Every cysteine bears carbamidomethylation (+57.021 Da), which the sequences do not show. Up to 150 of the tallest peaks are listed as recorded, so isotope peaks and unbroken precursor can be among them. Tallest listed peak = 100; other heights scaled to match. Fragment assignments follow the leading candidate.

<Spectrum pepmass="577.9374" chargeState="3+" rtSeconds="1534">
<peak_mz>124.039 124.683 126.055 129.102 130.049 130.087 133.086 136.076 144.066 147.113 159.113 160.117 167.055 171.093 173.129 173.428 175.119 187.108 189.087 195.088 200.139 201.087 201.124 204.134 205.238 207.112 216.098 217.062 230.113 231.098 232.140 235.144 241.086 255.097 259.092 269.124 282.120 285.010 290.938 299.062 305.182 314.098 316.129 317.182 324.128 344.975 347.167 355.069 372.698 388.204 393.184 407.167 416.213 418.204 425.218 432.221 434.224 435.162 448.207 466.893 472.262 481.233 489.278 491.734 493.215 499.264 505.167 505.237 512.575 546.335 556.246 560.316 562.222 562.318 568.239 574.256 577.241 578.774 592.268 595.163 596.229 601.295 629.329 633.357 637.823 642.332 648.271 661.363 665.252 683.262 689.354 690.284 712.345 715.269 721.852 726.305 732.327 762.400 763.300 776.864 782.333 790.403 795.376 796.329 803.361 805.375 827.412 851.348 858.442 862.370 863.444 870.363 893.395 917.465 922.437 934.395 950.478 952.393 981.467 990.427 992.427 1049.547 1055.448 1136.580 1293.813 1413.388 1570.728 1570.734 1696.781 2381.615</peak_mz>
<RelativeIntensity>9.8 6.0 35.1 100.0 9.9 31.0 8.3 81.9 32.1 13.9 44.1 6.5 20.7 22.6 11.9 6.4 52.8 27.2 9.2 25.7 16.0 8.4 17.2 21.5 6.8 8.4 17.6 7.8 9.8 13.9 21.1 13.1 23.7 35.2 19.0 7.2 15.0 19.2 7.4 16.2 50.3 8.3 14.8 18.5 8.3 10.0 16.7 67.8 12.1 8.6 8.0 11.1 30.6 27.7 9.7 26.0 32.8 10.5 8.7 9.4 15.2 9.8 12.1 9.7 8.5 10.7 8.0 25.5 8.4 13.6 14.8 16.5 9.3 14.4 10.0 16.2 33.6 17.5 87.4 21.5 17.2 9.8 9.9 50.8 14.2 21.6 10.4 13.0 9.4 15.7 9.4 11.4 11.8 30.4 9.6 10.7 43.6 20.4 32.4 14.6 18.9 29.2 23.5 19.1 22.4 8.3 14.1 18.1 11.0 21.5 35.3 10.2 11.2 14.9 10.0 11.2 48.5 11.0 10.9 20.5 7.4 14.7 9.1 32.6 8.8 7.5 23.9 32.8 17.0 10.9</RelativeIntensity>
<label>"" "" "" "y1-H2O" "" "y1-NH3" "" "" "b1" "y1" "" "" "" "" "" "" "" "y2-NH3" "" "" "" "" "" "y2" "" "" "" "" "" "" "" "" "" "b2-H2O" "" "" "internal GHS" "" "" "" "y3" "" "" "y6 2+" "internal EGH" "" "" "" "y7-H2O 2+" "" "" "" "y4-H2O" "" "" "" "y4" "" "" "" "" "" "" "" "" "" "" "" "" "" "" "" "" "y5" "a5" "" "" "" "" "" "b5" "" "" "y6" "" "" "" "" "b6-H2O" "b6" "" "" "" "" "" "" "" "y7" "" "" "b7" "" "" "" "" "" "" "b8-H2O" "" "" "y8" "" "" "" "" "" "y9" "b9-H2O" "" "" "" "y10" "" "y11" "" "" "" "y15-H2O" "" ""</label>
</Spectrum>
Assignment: (+42.01)-TEEGHSVSTEAKETGK, probability 99%
Modified residues: acetylation on the N-terminus | Error: -3.2 ppm | Explained intensity: 31% | From protein: Uncharacterized protein (LOC112283522, A0A2K1KGT1) | Neutral mass: 1730.790 Da | Order taken from the database: E2-H5

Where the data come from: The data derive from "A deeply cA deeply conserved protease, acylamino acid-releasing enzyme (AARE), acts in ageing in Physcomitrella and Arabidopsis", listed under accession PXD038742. The study examines the role of acylamino acid-releasing enzymes (AARE), proteases acting on oxidized proteins, in plant ageing in the moss Physcomitrella and in Arabidopsis. Proteomics here covers immunoprecipitations of Citrine-tagged PpAARE isoforms from Physcomitrella protonema to identify the tagged protein and its interaction partners, including other AARE isoforms. Experimental condition: organism: Physcomitrella patens. The peptides come from proteins digested with trypsin. Instrument: Q Exactive.